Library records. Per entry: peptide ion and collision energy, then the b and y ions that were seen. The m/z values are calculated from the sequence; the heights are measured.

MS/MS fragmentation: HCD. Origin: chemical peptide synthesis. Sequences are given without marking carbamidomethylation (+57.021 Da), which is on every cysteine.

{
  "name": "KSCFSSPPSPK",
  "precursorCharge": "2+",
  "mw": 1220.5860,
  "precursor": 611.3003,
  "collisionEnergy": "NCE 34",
  "peak_mz": [147.113, 216.134, 244.166, 331.198, 376.165, 428.250, 525.303, 697.297, 699.367, 794.350, 846.436, 978.435, 1006.466, 1093.498],
  "rel_int": [21, 11, 100, 12, 7, 12, 75, 21, 29, 7, 24, 29, 31, 67],
  "label": ["y1+", "b2+", "y2+", "y3+", "b3+", "y4+", "y5+", "b6+", "y7+", "b7+", "y8+", "b9+", "y9+", "y10+"]
}

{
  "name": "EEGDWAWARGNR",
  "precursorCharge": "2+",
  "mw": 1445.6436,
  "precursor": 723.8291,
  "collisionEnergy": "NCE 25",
  "peak_mz": [175.119, 259.092, 346.183, 415.723, 431.141, 508.762, 573.322, 594.786, 617.220, 659.308, 688.257, 759.401, 1101.475, 1272.539],
  "rel_int": [7, 1, 4, 2, 1, 100, 1, 30, 2, 22, 1, 1, 1, 4],
  "label": ["y1+", "b2+", "y3+", "y7++", "b4+", "y8++", "y5+", "y10++", "b5+", "y11++", "b6+", "y6+", "b9+", "b11+"]
}

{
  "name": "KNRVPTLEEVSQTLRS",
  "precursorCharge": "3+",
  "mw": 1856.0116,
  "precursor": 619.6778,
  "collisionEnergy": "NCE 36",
  "peak_mz": [106.050, 249.661, 262.151, 298.187, 302.674, 346.190, 348.711, 375.235, 395.725, 399.246, 405.253, 460.246, 469.775, 476.283, 498.315, 534.296, 583.830, 604.341, 627.346, 691.373, 691.375, 696.415, 790.442, 807.944, 809.499, 864.966, 919.484, 938.542, 1048.527, 1067.584, 1161.611, 1166.653],
  "rel_int": [6, 1, 8, 2, 1, 1, 9, 10, 2, 8, 19, 1, 26, 28, 11, 40, 9, 28, 5, 100, 100, 4, 33, 4, 6, 10, 21, 9, 12, 10, 3, 1],
  "label": ["y1+", "b4++", "y2+", "b5++", "y5++", "y6++", "b6++", "y3+", "y7++", "b3+", "b7++", "y8++", "b8++", "y4+", "b4+", "b9++", "b10++", "y5+", "b11++", "y6+", "b12++", "b6+", "y7+", "y14++", "b7+", "y15++", "y8+", "b8+", "y9+", "b9+", "y10+", "b10+"]
}

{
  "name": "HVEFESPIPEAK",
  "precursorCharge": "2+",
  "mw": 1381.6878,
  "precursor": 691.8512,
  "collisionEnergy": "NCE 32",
  "peak_mz": [147.113, 218.150, 237.135, 347.193, 366.177, 413.690, 444.245, 513.246, 557.329, 642.288, 654.382, 729.320, 741.414, 826.373, 870.457, 939.457, 1017.525, 1146.568, 1165.552, 1236.589, 1245.636],
  "rel_int": [8, 35, 54, 3, 10, 1, 100, 7, 1, 11, 14, 18, 12, 6, 5, 31, 11, 44, 5, 2, 14],
  "label": ["y1+", "y2+", "b2+", "y3+", "b3+", "b7++", "y4+", "b4+", "y5+", "b5+", "y6+", "b6+", "y7+", "b7+", "y8+", "b8+", "y9+", "y10+", "b10+", "b11+", "y11+"]
}

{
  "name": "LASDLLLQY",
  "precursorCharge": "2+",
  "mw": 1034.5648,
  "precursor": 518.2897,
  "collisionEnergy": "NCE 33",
  "peak_mz": [182.081, 185.128, 310.140, 387.187, 500.271, 613.356, 726.440],
  "rel_int": [100, 14, 18, 23, 61, 46, 8],
  "label": ["y1+", "b2+", "y2+", "b4+", "b5+", "b6+", "b7+"]
}

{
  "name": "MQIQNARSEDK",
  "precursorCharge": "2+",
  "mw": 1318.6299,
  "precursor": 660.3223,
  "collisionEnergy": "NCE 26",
  "peak_mz": [147.113, 260.106, 262.140, 373.190, 474.231, 478.214, 501.249, 530.773, 587.269, 594.802, 634.315, 686.329, 705.353, 819.396, 842.430, 929.462, 947.454, 1058.505, 1060.538, 1173.532],
  "rel_int": [27, 100, 39, 27, 2, 10, 7, 43, 11, 23, 11, 3, 13, 35, 7, 10, 63, 41, 83, 29],
  "label": ["y1+", "b2+", "y2+", "b3+", "y8++", "y4+", "b4+", "y9++", "b10++", "y10++", "y5+", "b6+", "y6+", "y7+", "b7+", "b8+", "y8+", "b9+", "y9+", "b10+"]
}

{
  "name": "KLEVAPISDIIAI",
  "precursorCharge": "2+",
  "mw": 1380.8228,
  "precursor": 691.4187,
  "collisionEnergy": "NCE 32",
  "peak_mz": [132.102, 203.139, 242.186, 316.223, 319.697, 376.239, 419.755, 470.297, 477.269, 533.811, 541.334, 638.387, 751.471, 838.503, 953.530, 1066.614, 1179.698, 1250.735],
  "rel_int": [27, 56, 3, 6, 10, 7, 5, 12, 18, 10, 34, 5, 11, 5, 100, 75, 20, 6],
  "label": ["y1+", "y2+", "b2+", "y3+", "b6++", "b7++", "b8++", "b4+", "b9++", "b10++", "b5+", "b6+", "b7+", "b8+", "b9+", "b10+", "b11+", "b12+"]
}

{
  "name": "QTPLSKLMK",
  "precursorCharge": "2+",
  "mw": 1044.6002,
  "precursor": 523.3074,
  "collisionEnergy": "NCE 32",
  "peak_mz": [147.113, 230.114, 278.153, 391.237, 408.754, 450.255, 459.278, 519.332, 606.364, 719.448, 816.501, 899.502],
  "rel_int": [38, 24, 12, 9, 68, 4, 6, 5, 25, 14, 100, 5],
  "label": ["y1+", "b2+", "y2+", "y3+", "y7++", "b8++", "y8++", "y4+", "y5+", "y6+", "y7+", "b8+"]
}

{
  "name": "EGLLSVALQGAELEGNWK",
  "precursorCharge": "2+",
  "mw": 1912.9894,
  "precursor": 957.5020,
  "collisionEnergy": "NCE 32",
  "peak_mz": [147.113, 187.071, 300.155, 333.192, 413.239, 447.235, 500.271, 504.257, 599.340, 633.299, 670.377, 746.383, 783.461, 875.426, 946.463, 1003.484, 1131.543, 1244.627, 1315.664, 1414.733, 1501.765, 1614.849],
  "rel_int": [5, 36, 70, 19, 13, 11, 8, 63, 4, 36, 12, 37, 3, 23, 18, 100, 39, 62, 98, 27, 43, 4],
  "label": ["y1+", "b2+", "b3+", "y2+", "b4+", "y3+", "b5+", "y4+", "b6+", "y5+", "b7+", "y6+", "b8+", "y7+", "y8+", "y9+", "y10+", "y11+", "y12+", "y13+", "y14+", "y15+"]
}

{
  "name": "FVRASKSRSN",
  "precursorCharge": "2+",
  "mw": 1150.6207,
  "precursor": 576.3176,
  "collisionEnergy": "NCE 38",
  "peak_mz": [133.061, 247.144, 403.245, 466.775, 510.291, 678.353, 689.409, 749.390],
  "rel_int": [75, 60, 76, 78, 65, 70, 37, 100],
  "label": ["y1+", "b2+", "b3+", "b8++", "b9++", "y6+", "b6+", "y7+"]
}